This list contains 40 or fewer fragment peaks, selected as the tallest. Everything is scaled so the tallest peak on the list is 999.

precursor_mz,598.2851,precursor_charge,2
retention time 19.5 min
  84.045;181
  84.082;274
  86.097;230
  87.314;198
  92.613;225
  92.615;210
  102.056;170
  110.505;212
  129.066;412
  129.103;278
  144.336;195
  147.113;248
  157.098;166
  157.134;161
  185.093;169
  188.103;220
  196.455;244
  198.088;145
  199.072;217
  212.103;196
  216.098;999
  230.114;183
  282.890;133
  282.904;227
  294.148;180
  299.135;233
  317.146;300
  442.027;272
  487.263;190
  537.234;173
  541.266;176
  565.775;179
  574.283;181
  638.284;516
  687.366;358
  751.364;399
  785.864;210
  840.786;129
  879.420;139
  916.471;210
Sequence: TNTQLTNEM[Oxidation]K - secure, 99%
Elemental formula: C47H82N14O20S
Calculated monoisotopic mass: 1194.5551 Da
Precursor error: +0.5 ppm
Share of listed intensity explained: 64%
Bond coverage: 7 of 9
Residues whose order the peaks leave open: T1-N2, N7-E8
Annotation:
  147.113 y1+
  294.148 y2+
  537.234 y4+
  638.284 y5+
  751.364 y6+
  879.420 y7+
  216.098 b2+
  317.146 b3+
  129.103 y1-H2O+
  574.283 y5-CH4SO+
  687.366 y6-CH4SO+
  916.471 y8-CH4SO+
  198.088 b2-H2O+
  199.072 b2-NH3+
  299.135 b3-H2O+
  541.266 b5-NH3+
  188.103 a2+
  212.103 int. TQ-H2O
  230.114 int. TQ
  84.045 Imm-E-H2O
  84.082 Imm-K-NH3
  86.097 Imm-L/I
  102.056 Imm-E

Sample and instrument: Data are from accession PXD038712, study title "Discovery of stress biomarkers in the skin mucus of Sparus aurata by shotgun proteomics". The sample analysed here came from Sparus aurata. The sample: material: skin mucus; treatment: hypoxia. Peptides were generated by digestion with trypsin. Measurements were performed with Q Exactive as the instrument.